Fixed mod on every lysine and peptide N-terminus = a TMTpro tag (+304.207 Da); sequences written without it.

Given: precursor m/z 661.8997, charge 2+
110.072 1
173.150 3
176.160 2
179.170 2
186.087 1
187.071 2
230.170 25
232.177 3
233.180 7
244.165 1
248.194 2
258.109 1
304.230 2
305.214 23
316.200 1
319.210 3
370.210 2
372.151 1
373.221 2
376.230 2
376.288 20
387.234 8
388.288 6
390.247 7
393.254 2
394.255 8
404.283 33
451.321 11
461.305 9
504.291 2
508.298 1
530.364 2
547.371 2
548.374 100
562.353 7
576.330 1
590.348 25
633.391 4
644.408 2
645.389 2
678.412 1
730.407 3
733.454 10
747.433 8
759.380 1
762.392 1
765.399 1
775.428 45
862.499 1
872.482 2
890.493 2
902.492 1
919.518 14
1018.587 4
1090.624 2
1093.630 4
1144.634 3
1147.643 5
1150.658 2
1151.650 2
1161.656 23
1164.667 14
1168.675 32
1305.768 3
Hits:
* VGEANPK	95%
Mods: only the fixed ones | Error: -0.2 ppm
Explained peaks: y1 451.321, y2 548.374, y4 733.454, y5 862.499, y6 919.518, b1 404.283, b2 461.305, b3 590.348, b5 775.428, b6 872.482, y2-H2O 530.364, y3-H2O 644.408, y3-NH3 645.389, y6-NH3 902.492, a1 376.288, a3 562.353, a5 747.433, int AN 186.087, int GE 187.071, int GEA 258.109, int GEAN 372.151, tag ion 305.214

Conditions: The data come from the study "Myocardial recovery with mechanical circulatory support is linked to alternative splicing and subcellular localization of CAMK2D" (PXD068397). Sample source (organism): Homo sapiens. The peptides come from proteins digested with trypsin. MS/MS acquired on Q Exactive HF-X. The software merged each recognised isotope cluster into one peak at charge 1.